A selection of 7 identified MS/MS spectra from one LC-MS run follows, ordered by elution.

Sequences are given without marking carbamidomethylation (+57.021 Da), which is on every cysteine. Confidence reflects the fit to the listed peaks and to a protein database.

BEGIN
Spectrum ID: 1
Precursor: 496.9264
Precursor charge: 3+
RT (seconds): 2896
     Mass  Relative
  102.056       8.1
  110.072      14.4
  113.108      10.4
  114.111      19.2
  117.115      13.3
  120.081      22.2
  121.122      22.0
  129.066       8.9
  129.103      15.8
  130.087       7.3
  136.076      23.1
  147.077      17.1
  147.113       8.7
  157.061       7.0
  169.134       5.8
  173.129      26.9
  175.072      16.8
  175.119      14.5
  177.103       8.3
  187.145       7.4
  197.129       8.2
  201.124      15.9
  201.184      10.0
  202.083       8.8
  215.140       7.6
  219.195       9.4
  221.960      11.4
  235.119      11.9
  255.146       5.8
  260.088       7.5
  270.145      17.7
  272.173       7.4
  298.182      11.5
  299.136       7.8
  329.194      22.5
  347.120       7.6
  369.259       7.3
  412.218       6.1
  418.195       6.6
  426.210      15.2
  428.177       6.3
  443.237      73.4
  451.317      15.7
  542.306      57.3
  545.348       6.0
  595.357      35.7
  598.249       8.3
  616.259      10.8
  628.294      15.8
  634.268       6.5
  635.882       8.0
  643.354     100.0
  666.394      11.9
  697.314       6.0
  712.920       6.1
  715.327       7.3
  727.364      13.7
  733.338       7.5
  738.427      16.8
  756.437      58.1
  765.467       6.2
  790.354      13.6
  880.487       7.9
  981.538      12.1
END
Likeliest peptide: SSLSSDGVLTVNGPR (confidence 99%)
Error: -0.4 ppm | Intensity explained: 55% | Taxon: Homo sapiens | Precursor neutral mass: 1487.757 Da
Fragment ions: {"175.119": "y1 +R", "272.173": "y2 +P", "329.194": "y3 +G", "443.237": "y4 +N", "542.306": "y5 +V", "643.354": "y6 +T", "756.437": "y7 +L", "175.072": "b2 +SS", "634.268": "b7", "733.338": "b8 +V", "255.146": "y2-NH3", "426.210": "y4-NH3", "738.427": "y7-H2O", "157.061": "b2-H2O", "270.145": "b3-H2O", "616.259": "b7-H2O", "715.327": "b8-H2O", "147.077": "a2", "173.129": "int(SL-CO)", "187.145": "int(LT-CO)", "197.129": "int(LT-H2O)", "201.124": "int(SL)", "215.140": "int(LT)", "260.088": "int(SDG)", "347.120": "int(SSDG)"}

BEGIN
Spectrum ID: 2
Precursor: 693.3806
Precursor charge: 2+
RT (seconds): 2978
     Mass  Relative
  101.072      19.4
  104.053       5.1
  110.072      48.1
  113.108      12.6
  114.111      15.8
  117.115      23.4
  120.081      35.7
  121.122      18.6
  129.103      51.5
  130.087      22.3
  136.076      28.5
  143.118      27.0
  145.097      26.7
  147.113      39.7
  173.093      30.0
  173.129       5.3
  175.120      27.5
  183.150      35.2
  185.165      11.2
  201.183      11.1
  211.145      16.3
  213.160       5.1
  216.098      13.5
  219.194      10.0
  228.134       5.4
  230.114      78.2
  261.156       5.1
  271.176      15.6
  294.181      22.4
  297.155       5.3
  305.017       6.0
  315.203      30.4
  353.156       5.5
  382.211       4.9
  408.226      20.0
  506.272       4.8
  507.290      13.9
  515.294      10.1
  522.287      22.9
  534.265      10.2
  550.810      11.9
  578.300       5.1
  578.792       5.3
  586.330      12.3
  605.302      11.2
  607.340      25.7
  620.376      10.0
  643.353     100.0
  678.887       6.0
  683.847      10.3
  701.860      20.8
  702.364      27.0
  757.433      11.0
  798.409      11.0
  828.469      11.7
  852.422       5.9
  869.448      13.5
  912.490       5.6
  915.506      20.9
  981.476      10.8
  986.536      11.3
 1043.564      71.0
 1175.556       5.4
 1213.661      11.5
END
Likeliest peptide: TAGIGASAHLVNFK (confidence 99%)
Error: +0.3 ppm | Intensity explained: 51% | Taxon: Homo sapiens | Precursor neutral mass: 1384.747 Da
Fragment ions: {"147.113": "y1 +K", "294.181": "y2 +F", "408.226": "y3 +N", "507.290": "y4 +V", "620.376": "y5 +L", "757.433": "y6 +H", "828.469": "y7 +A", "915.506": "y8 +S", "986.536": "y9 +A", "1043.564": "y10 +G", "522.287": "y10++", "1213.661": "y12 +GI", "607.340": "y12++", "173.093": "b2 +TA", "230.114": "b3 +G", "129.103": "y1-H2O", "130.087": "y1-NH3", "382.211": "b5-H2O", "145.097": "a2", "185.165": "int(LV-CO)", "213.160": "int(LV)", "216.098": "int(GAS)", "228.134": "int(GIG)", "110.072": "imm. H", "120.081": "imm. F"}

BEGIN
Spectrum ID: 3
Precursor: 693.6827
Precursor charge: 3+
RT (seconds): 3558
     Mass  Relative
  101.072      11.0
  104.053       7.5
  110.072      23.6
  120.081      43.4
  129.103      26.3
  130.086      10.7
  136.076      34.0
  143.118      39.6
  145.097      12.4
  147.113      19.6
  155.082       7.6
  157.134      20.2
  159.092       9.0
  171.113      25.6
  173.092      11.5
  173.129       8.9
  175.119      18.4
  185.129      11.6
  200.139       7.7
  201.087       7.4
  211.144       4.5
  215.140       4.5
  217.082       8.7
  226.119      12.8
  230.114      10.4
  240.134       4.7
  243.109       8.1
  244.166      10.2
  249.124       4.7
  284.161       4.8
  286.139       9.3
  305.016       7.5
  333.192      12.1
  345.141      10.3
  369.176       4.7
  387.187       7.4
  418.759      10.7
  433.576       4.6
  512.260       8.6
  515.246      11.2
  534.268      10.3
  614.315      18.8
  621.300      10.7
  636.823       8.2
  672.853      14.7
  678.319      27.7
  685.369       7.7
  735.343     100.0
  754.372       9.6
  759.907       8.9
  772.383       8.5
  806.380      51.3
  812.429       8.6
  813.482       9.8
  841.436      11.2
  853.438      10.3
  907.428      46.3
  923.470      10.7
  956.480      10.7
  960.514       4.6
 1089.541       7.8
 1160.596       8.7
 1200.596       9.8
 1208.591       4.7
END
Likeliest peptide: AVDTQVGTVTSLTAGGSGGSWK (confidence 99%)
Error: -0.8 ppm | Intensity explained: 60% | Taxon: Homo sapiens | Precursor neutral mass: 2078.026 Da
Fragment ions: {"147.113": "y1 +K", "333.192": "y2 +W", "534.268": "y5 +GGS", "621.300": "y6 +S", "678.319": "y7 +G", "735.343": "y8 +G", "806.380": "y9 +A", "907.428": "y10 +T", "1208.591": "y13 +TSL", "171.113": "b2 +AV", "286.139": "b3 +D", "387.187": "b4 +T", "515.246": "b5 +Q", "614.315": "b6 +V", "772.383": "b8 +GT", "129.103": "y1-H2O", "130.086": "y1-NH3", "1089.541": "y12-H2O", "369.176": "b4-H2O", "754.372": "b8-H2O", "853.438": "b9-H2O", "143.118": "a2", "145.097": "int(TA-CO)", "155.082": "int(TA-H2O)", "173.092": "int(TA)", "215.140": "int(LT)", "217.082": "int(DT)", "230.114": "int(TQ)", "345.141": "int(DTQ)", "101.072": "imm. Q", "159.092": "imm. W"}

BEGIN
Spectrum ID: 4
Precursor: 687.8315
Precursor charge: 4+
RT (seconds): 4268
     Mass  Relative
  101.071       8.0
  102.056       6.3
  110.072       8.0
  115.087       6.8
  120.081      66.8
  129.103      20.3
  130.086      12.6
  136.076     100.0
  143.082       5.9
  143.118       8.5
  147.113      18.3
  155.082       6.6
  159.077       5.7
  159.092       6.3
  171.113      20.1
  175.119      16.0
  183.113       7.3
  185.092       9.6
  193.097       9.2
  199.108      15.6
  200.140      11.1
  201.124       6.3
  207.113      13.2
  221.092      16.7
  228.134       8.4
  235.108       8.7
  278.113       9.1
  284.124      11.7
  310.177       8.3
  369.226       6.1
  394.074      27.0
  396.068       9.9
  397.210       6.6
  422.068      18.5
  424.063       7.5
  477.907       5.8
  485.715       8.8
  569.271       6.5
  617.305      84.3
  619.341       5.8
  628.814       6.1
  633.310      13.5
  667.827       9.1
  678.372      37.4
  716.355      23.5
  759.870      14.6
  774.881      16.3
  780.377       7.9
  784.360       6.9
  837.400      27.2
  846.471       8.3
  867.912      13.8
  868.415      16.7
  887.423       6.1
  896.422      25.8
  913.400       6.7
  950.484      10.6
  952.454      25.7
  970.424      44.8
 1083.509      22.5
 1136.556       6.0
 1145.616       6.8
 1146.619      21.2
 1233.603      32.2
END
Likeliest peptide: AASTHTTNEGIFSPTPGELGFSSFHR (confidence 99%)
Error: +1.1 ppm | Intensity explained: 52% | Taxon: Homo sapiens | Precursor neutral mass: 2747.297 Da
Fragment ions: {"175.119": "y1 +R", "633.310": "y5", "780.377": "y6 +F", "837.400": "y7 +G", "950.484": "y8 +L", "1136.556": "y10 +GE", "1233.603": "y11 +P", "617.305": "y11++", "667.827": "y12++ +T", "716.355": "y13++ +P", "477.907": "y13+++", "759.870": "y14++ +S", "143.082": "b2 +AA", "569.271": "b6", "784.360": "b8 +TN", "913.400": "b9 +E", "970.424": "b10 +G", "485.715": "b10++", "1083.509": "b11 +I", "115.087": "a2", "143.118": "int(GI-CO)", "155.082": "int(PG)", "159.077": "int(AS)", "171.113": "int(GI)", "185.092": "int(SP)", "199.108": "int(PT)", "207.113": "int(FS-CO)", "235.108": "int(FS)", "284.124": "int(PGE)", "397.210": "int(PGEL)", "102.056": "imm. E", "110.072": "imm. H", "120.081": "imm. F"}

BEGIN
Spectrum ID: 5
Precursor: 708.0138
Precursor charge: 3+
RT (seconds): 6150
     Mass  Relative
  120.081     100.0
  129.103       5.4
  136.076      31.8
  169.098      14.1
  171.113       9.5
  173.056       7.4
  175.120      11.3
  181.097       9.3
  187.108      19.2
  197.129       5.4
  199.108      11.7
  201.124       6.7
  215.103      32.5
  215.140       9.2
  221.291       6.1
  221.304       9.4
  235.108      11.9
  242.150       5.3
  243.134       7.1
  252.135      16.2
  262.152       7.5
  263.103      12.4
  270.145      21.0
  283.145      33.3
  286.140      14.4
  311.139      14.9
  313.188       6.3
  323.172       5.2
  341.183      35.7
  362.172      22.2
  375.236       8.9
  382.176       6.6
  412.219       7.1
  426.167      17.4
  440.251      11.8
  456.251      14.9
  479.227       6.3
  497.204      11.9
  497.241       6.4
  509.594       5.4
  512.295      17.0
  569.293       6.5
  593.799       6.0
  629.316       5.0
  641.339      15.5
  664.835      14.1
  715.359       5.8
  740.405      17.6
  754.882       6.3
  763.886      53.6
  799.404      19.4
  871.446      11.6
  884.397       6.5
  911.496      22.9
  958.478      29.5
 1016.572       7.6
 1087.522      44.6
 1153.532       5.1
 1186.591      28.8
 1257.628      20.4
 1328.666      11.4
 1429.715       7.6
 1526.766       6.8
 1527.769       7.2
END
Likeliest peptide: VDFYAPTAAVESMVEHLSR (confidence 99%)
Error: -0.2 ppm | Intensity explained: 84% | Taxon: Homo sapiens | Precursor neutral mass: 2121.020 Da
Fragment ions: {"175.120": "y1 +R", "262.152": "y2 +S", "375.236": "y3 +L", "512.295": "y4 +H", "641.339": "y5 +E", "740.405": "y6 +V", "871.446": "y7 +M", "958.478": "y8 +S", "1087.522": "y9 +E", "1186.591": "y10 +V", "593.799": "y10++", "1257.628": "y11 +A", "629.316": "y11++", "1328.666": "y12 +A", "664.835": "y12++", "1429.715": "y13 +T", "715.359": "y13++", "1526.766": "y14 +P", "763.886": "y14++", "799.404": "y15++ +A", "215.103": "b2 +VD", "362.172": "b3 +F", "754.882": "y14-H2O++", "187.108": "a2", "169.098": "int(AP)", "171.113": "int(AV)", "181.097": "int(PT-H2O)", "199.108": "int(PT)", "201.124": "int(LS)", "235.108": "int(YA)", "242.150": "int(AAV)", "252.135": "int(APT-H2O)", "263.103": "int(DF)", "270.145": "int(APT)", "283.145": "int(FY-CO)", "311.139": "int(FY)", "341.183": "int(APTA)", "382.176": "int(FYA)", "426.167": "int(DFY)", "440.251": "int(PTAAV)", "479.227": "int(FYAP)", "497.204": "int(DFYA)", "569.293": "int(PTAAVE)", "120.081": "imm. F", "136.076": "imm. Y", "1527.769": "y14 iso1"}

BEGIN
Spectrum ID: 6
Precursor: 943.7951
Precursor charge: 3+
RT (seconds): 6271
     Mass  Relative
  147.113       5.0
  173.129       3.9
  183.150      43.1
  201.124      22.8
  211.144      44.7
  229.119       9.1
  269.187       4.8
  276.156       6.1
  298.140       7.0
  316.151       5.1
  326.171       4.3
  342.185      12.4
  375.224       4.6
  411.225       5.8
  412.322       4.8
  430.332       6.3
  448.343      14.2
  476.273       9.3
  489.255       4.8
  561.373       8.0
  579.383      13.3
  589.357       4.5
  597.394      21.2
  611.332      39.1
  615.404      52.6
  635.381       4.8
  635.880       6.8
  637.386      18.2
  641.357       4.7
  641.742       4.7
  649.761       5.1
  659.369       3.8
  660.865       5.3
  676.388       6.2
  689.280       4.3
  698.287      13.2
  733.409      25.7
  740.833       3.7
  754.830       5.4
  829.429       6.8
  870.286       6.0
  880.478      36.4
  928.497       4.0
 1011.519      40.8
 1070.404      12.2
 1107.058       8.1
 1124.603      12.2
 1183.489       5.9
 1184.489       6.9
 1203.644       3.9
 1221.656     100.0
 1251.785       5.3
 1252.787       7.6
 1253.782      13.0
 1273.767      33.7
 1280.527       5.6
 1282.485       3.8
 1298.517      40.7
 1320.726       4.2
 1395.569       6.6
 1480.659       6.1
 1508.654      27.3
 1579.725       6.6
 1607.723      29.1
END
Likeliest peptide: ISILQCHGDCDPLVPLMFGSLTVEK (confidence 90%)
Error: -9.8 ppm | Intensity explained: 39% | Taxon: Homo sapiens | Precursor neutral mass: 2828.363 Da
Fragment ions: {"147.113": "y1 +K", "276.156": "y2 +E", "375.224": "y3 +V", "476.273": "y4 +T", "589.357": "y5 +L", "676.388": "y6 +S", "733.409": "y7 +G", "880.478": "y8 +F", "1011.519": "y9 +M", "1124.603": "y10 +L", "1221.656": "y11 +P", "611.332": "y11++", "1320.726": "y12 +V", "660.865": "y12++", "201.124": "b2 +IS", "1203.644": "y11-H2O", "173.129": "a2", "326.171": "int(DPL)", "342.185": "int(PLM)", "489.255": "int(PLMF)"}

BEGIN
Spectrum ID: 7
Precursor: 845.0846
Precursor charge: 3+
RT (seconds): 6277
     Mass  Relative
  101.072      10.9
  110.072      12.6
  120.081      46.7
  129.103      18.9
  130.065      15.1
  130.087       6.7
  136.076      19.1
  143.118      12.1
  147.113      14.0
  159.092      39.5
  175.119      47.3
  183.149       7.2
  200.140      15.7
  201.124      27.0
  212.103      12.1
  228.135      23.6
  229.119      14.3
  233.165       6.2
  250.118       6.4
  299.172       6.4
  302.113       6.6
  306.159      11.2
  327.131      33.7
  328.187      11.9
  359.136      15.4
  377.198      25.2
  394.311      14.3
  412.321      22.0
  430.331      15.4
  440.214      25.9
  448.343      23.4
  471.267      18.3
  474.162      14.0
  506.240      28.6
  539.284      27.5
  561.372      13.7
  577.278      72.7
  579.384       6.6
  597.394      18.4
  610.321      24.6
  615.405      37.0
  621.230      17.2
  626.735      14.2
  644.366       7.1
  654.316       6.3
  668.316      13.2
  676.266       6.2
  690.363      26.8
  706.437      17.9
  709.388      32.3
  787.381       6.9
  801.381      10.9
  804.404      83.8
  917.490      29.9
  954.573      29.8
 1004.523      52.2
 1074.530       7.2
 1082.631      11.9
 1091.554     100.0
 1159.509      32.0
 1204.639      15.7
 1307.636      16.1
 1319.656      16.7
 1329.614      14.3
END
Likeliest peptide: VAPNDLVFDGWDISSLNLAEAMR (confidence 99%)
Error: +0.0 ppm | Intensity explained: 66% | Taxon: Homo sapiens | Precursor neutral mass: 2532.232 Da
Fragment ions: {"175.119": "y1 +R", "306.159": "y2 +M", "377.198": "y3 +A", "506.240": "y4 +E", "577.278": "y5 +A", "690.363": "y6 +L", "804.404": "y7 +N", "917.490": "y8 +L", "1004.523": "y9 +S", "1091.554": "y10 +S", "1204.639": "y11 +I", "1319.656": "y12 +D", "610.321": "b6", "709.388": "b7 +V", "1329.614": "b12", "787.381": "y7-NH3", "1074.530": "y10-NH3", "143.118": "a2", "200.140": "int(LN-CO)", "201.124": "int(IS)", "212.103": "int(PN)", "228.135": "int(LN)", "229.119": "int(DL)", "299.172": "int(NLA)", "302.113": "int(WD)", "327.131": "int(PND)", "328.187": "int(DLV)", "359.136": "int(DGW)", "440.214": "int(PNDL)", "474.162": "int(DGWD)", "539.284": "int(PNDLV)", "120.081": "imm. F", "159.092": "imm. W"}

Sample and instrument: Origin (species): Homo sapiens. The data were collected using HCD fragmentation.